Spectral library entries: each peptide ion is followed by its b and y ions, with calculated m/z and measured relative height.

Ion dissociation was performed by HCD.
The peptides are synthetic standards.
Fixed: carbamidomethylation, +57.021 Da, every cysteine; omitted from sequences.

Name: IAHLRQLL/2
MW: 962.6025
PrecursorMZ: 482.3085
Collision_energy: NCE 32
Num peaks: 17
132.102 5 y1
185.128 7 b2
245.186 3 y2
296.190 2 b5^2
322.187 17 b3
360.219 25 b6^2
390.248 100 y6^2
416.761 8 b7^2
425.767 34 y7^2
435.271 1 b4
529.346 20 y4
591.373 3 b5
642.430 47 y5
719.431 7 b6
779.489 28 y6
832.515 1 b7
850.526 16 y7

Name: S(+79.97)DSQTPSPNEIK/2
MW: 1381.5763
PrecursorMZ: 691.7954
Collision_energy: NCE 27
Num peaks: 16
147.113 8 y1
260.197 8 y2
283.033 3 b2
370.065 3 b3
389.239 2 y3
392.714 2 y7^2
443.237 1 y8^2
498.123 2 b4
507.267 2 y9^2
599.171 10 b5
600.335 18 y5
687.367 6 y6
784.420 100 y7
885.468 35 y8
1013.526 5 y9
1100.558 2 y10

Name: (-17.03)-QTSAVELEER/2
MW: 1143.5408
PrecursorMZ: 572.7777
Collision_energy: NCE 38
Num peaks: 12
175.119 40 y1
213.087 5 b2
300.119 25 b3
304.162 42 y2
371.156 45 b4
433.204 23 y3
470.225 6 b5
546.288 53 y4
675.331 100 y5
774.399 47 y6
845.436 8 y7
932.468 3 y8

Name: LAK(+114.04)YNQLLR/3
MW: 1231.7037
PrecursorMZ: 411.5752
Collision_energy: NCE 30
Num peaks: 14
175.119 56 y1
185.128 23 b2
201.147 2 y3^2
288.203 100 y2
352.690 9 b5^2
401.287 89 y3
427.266 15 b3
524.799 4 y7^2
529.346 37 y4
590.330 10 b4
643.389 25 y5
704.373 7 b5
806.452 41 y6
832.431 4 b6